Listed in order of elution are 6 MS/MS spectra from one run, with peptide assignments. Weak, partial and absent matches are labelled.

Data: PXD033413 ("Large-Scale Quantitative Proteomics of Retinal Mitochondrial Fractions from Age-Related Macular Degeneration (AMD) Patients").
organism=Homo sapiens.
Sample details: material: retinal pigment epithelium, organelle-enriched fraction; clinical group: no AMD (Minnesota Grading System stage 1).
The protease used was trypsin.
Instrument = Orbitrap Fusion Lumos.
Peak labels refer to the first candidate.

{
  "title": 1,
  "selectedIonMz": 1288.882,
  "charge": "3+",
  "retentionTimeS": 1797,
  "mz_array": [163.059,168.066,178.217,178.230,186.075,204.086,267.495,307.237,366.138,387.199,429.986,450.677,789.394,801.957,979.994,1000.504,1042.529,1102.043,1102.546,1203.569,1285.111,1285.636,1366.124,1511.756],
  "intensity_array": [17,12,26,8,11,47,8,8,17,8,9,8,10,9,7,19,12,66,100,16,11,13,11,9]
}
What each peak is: none
First choice: unknown

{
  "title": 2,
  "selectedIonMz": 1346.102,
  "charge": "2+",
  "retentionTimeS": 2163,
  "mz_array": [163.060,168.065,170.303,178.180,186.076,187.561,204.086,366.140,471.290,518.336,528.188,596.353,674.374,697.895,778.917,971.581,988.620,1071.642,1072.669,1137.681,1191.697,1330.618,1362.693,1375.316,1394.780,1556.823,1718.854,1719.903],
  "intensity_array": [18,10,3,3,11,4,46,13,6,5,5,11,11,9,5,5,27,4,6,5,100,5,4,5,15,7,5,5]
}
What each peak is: none
First choice: unassigned

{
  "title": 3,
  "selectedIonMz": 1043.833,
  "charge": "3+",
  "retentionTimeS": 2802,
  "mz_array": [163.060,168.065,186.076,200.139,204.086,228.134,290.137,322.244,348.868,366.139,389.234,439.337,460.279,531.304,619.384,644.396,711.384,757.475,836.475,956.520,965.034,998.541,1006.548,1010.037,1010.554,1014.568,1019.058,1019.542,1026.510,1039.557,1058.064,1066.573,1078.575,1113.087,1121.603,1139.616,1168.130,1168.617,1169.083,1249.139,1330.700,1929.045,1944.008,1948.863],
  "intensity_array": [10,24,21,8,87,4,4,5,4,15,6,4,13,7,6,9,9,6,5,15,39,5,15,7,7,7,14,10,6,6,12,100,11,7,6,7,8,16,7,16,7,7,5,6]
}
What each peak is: Y1++ = 1066.57 | HexNAc oxonium = 204.09 | Y0++ = 965.03 | HexNAc-2H2O oxonium = 168.07 | HexNAc-H2O oxonium = 186.08 | Y3++ = 1249.14 | HexHexNAc oxonium = 366.14 | y_4 = 460.28 | y_6 = 644.40 | Y1+++ = 711.38 | Y2++ = 1168.13 | a_2 = 200.14 | Y0 = 1929.05 | y_9 = 1014.57 | Y1+Fuc++ = 1139.62 | y_5 = 531.30 | b_9-NH3 = 1026.51 | y_7 = 757.48 | y_3 = 389.23 | b_2 = 228.13
First choice: NLEKN[Glycan:HexNAc2Hex4Fuc1]STKQEILAALEK (very likely)
Modifications: an N-glycan of composition HexNAc2Hex4Fuc1 on N5 | Calculated monoisotopic mass: 3128.4858 Da | Bonds covered: 7 of 16 | Protein match: Prosaposin (PSAP, P07602) | Order taken from the database: N1-L2, E3-K8, Q9-E10, L15-K17

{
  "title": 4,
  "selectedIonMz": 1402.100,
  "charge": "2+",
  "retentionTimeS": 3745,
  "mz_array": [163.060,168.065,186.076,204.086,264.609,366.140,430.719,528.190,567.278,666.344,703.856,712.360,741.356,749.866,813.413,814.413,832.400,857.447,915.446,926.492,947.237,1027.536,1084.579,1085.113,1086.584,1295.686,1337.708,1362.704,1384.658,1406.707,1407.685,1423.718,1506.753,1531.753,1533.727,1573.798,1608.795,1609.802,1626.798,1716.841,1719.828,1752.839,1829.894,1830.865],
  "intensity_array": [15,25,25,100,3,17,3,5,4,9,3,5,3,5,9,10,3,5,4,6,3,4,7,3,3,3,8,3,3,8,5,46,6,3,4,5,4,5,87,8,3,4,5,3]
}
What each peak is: HexNAc oxonium = 204.09 | Y1 = 1626.80 | Y0 = 1423.72 | HexNAc-2H2O oxonium = 168.07 | HexNAc-H2O oxonium = 186.08 | HexHexNAc oxonium = 366.14 | y_7 13C = 814.41 | y_7 = 813.41 | y_6 = 666.34 | y_10 = 1084.58 | y_8 = 926.49 | b_9 = 857.45 | Y0++ = 712.36 | Y2 = 1829.89 | Hex2HexNAc oxonium = 528.19 | y_5 = 567.28 | Y2++ = 915.45 | y_9 = 1027.54 | y_12 = 1295.69 | b_8-NH3 = 741.36
First choice: AGPN[Glycan:HexNAc2Hex6]GTLFVADAYK via the M+1 peak (very likely)
Modifications: an N-glycan of composition HexNAc2Hex6 on N4 | Calculated monoisotopic mass: 2801.1900 Da | Bonds covered: 7 of 13 | Protein match: Adipocyte plasma membrane-associated protein (APMAP, Q9HDC9) | Order taken from the database: A1-G2, P3-N4, A10-K14

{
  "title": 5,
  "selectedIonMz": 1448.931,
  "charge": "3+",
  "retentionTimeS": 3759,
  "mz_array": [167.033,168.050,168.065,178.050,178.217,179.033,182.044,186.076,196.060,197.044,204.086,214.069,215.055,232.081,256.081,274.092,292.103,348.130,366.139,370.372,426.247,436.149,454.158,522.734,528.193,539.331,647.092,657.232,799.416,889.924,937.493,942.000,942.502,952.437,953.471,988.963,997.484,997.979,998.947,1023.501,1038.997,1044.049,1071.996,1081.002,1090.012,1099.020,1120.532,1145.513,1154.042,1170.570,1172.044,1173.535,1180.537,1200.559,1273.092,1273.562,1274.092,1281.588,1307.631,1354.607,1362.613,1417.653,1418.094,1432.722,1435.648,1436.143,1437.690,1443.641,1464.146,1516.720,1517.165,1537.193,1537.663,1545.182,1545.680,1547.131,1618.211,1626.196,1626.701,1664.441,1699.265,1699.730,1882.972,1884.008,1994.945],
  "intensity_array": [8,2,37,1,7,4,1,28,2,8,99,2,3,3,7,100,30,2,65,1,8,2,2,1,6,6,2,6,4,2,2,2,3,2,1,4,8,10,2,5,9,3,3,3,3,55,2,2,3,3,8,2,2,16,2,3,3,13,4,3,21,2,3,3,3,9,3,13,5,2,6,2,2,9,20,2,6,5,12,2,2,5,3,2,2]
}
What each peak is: NeuAc-H2O oxonium = 274.09 | HexNAc oxonium = 204.09 | HexHexNAc oxonium = 366.14 | Y1++ = 1099.02 | HexNAc-2H2O oxonium = 168.07 | NeuAc oxonium = 292.10 | HexNAc-H2O oxonium = 186.08 | Y4++ = 1362.61 | Y2++ = 1200.56 | Y5++ = 1443.64 | Y3++ = 1281.59 | Y0++ 13C = 997.98 | y_4 = 426.25 | Y1+Fuc++ = 1172.04 | Y0++ = 997.48 | HexHexNAcNeuAc oxonium = 657.23 | Hex2HexNAc oxonium = 528.19 | y_5 = 539.33 | y_9 = 1023.50 | y_11 = 1307.63 | y_7 = 799.42 | y_10 = 1170.57 | y_15++ = 889.92
First choice: TN[Glycan:HexNAc4Hex5Fuc1NeuAc2]ITQEHFSHMELPGPR (very likely)
Modifications: an N-glycan of composition HexNAc4Hex5Fuc1NeuAc2 on N2 | Calculated monoisotopic mass: 4343.7779 Da | Bonds covered: 7 of 16 | Protein match: Retinol-binding protein 3 (RBP3, P10745) | Order taken from the database: T1-N2, I3-E6, S9-H10, M11-E12, P14-R17

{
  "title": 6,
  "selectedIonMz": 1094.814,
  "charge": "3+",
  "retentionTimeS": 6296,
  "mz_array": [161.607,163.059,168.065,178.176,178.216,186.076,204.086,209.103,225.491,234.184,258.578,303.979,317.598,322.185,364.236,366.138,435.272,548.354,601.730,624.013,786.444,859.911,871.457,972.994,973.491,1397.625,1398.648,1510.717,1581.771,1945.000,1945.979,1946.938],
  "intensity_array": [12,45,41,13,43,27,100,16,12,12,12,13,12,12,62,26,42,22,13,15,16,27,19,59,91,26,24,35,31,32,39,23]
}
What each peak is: HexNAc oxonium = 204.09 | Y1++ 13C = 973.49 | b_3 = 364.24 | Y1++ = 972.99 | b_4 = 435.27 | HexNAc-2H2O oxonium = 168.07 | Y1 = 1945.00 | HexNAc-H2O oxonium = 186.08 | HexHexNAc oxonium = 366.14 | b_5 = 548.35 | Y0++ = 871.46 | int HA = 209.10 | int LHA = 322.19
First choice: LLHALGGDDFLGMLN[Glycan:HexNAc2Hex7]R (very likely)
Modifications: an N-glycan of composition HexNAc2Hex7 on N15 | Calculated monoisotopic mass: 3281.4266 Da | Bonds covered: 3 of 15 | Protein match: Prenylcysteine oxidase 1 (PCYOX1, Q9UHG3) | Order taken from the database: L1-H3, G6-R16